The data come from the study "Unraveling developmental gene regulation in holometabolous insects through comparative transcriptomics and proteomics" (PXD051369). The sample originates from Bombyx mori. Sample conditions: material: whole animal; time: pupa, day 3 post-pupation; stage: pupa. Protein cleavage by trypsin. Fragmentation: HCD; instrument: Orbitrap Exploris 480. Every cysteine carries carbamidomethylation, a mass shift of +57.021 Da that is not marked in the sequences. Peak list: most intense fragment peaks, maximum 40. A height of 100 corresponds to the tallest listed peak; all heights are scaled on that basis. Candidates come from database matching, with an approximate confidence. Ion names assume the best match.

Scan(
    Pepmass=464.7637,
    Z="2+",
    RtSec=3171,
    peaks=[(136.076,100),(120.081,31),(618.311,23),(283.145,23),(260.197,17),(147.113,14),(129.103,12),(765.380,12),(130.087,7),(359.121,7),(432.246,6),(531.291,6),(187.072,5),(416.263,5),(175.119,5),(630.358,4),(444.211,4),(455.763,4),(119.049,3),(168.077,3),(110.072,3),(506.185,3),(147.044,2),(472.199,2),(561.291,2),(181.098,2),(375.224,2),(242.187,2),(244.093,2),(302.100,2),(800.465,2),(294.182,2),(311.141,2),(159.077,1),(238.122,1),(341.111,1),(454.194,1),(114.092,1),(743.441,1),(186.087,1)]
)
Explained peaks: [(168.077, "b2-H2O"), (175.119, "y1"), (186.087, "b2"), (416.263, "y3"), (455.763, "precursor-H2O²⁺"), (531.291, "y4"), (630.358, "y5"), (743.441, "y6"), (800.465, "y7")]
Suggested sequence: QGIVDLQR [good]
Monoisotopic mass: 927.5138 Da; Error: -1.0 ppm; Share of listed intensity explained: 9%; Bonds covered: 6 of 7; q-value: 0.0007; Protein's organism: Bombyx mori; Observed mass: 927.513 Da
Looks chimeric with: YFGEGDLK/2 at m/z 464.72, with y1 147.113, y2 260.197, b2 311.141, y3 375.224, y4 432.246, y5 561.291, y6 618.311, y7 765.380